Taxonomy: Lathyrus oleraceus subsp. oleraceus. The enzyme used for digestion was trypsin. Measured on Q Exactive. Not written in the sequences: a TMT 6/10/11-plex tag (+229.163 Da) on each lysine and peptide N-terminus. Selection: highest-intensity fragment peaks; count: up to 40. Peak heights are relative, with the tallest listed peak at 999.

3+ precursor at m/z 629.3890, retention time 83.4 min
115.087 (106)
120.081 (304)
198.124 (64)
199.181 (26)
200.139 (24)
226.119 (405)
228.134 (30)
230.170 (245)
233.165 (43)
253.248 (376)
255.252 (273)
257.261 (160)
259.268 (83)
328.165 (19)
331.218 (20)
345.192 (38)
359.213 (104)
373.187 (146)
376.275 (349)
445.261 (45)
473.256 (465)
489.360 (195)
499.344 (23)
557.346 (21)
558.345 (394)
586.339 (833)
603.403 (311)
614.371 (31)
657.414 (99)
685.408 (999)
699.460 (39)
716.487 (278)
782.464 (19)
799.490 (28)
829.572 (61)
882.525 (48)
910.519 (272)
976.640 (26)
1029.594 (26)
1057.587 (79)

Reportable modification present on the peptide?
No modifications to list.

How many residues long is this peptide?
Peptide length = 12 residues.

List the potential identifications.
ENIVPQFILNLK
Probability: 99%

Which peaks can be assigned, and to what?
685.408 b4 | 586.339 b3 | 473.256 b2 | 226.119 int PQ | 558.345 a3 | 376.275 y1 | 603.403 y3 | 120.081 immonium F | 716.487 y4 | 910.519 b6 | 230.170 tag ion | 489.360 y2 | 373.187 int PQF | 359.213 b1 | 657.414 a4 | 1057.587 b7 | 198.124 int PQ-CO | 829.572 y5 | 882.525 a6 | 445.261 a2 | 699.460 y4-NH3 | 228.134 int NI | 976.640 y6 | 1029.594 a7 | 200.139 int NI-CO | 331.218 a1 | 782.464 b5